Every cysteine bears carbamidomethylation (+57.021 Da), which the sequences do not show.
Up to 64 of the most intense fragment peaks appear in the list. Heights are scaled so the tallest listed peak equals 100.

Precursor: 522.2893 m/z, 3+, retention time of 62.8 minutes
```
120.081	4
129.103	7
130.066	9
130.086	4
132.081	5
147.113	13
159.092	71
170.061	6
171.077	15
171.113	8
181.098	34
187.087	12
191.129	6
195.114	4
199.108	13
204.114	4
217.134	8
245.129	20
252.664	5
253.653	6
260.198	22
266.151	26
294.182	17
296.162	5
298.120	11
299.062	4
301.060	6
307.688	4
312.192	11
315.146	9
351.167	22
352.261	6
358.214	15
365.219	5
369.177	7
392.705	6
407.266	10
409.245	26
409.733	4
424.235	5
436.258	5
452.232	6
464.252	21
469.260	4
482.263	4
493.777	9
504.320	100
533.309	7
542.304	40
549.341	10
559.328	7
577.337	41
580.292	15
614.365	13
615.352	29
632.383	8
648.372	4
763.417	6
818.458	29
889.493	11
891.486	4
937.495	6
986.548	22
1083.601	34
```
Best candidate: [Acetyl]-GAPTLPPAWQPFLK [almost certain, 99%]
PTMs: acetylation on the N-terminus
Chemical formula: C77H113N17O18
Cleavages seen: 11 of 13
Taxon: Homo sapiens
Observed mass: 1563.846 Da
Residues whose order the peaks leave open: G1-A2, P3-T4
Peak labels:
mz,ion
147.113,y1
260.198,y2
407.266,y3
504.320,y4
252.664,y4++
632.383,y5
818.458,y6
409.733,y6++
889.493,y7
986.548,y8
493.777,y8++
1083.601,y9
542.304,y9++
171.077,b2
369.177,b4
482.263,b5
129.103,y1-H2O
130.086,y1-NH3
615.352,y5-NH3
351.167,b4-H2O
464.252,b5-H2O
171.113,int(PT-CO)
181.098,int(PT-H2O)
195.114,int(PP)
199.108,int(PT)
217.134,int(PF-CO)
245.129,int(PF)
266.151,int(PPA)
294.182,int(PTL-H2O)
312.192,int(PTL)
315.146,int(WQ)
358.214,int(PFL)
409.245,int(PTLP)
452.232,int(PPAW)
577.337,int(PTLPPA)
580.292,int(PPAWQ)
120.081,immonium F
159.092,immonium W

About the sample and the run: Source species: Homo sapiens. Enzymatic digestion was performed using trypsin. The spectra were recorded with HCD fragmentation.